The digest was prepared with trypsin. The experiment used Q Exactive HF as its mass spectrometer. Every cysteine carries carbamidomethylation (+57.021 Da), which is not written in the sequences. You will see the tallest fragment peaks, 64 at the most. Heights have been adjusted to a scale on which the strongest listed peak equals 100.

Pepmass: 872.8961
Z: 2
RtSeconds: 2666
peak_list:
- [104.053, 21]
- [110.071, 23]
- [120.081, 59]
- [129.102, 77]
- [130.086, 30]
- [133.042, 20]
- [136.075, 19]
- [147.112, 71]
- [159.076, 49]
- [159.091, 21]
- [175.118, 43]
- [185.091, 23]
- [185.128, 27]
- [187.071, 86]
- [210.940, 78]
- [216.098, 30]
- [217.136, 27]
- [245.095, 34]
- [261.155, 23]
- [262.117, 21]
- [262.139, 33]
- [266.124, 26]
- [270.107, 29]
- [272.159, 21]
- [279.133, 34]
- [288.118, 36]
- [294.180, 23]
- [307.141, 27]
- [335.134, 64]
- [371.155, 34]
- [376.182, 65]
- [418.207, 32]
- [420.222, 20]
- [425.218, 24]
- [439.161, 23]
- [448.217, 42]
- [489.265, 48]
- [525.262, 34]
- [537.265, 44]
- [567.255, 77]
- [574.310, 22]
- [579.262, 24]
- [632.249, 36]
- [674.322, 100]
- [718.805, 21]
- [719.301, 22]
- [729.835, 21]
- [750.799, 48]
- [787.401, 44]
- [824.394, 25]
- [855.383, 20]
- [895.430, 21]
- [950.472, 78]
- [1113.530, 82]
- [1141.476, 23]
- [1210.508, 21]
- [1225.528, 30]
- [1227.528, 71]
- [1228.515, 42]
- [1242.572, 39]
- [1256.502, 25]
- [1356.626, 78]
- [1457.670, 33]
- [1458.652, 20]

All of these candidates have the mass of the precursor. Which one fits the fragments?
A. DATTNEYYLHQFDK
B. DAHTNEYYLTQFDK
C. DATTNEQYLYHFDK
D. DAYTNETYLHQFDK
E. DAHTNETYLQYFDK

Candidate A.

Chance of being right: 0.99
Ion assignments: 110.071 is imm. H | 120.081 is imm. F | 129.102 is y1-H2O | 130.086 is y1-NH3 | 136.075 is imm. Y | 147.112 is y1 | 159.076 is a2 | 187.071 is b2 | 216.098 is TN internal | 262.139 is y2 | 266.124 is HQ internal | 270.107 is b3-H2O | 288.118 is b3 | 371.155 is b4-H2O | 537.265 is y4 | 632.249 is b6 | 674.322 is y5 | 787.401 is y6 | 950.472 is y7 | 1113.530 is y8 | 1242.572 is y9 | 1356.626 is y10 | 1457.670 is y11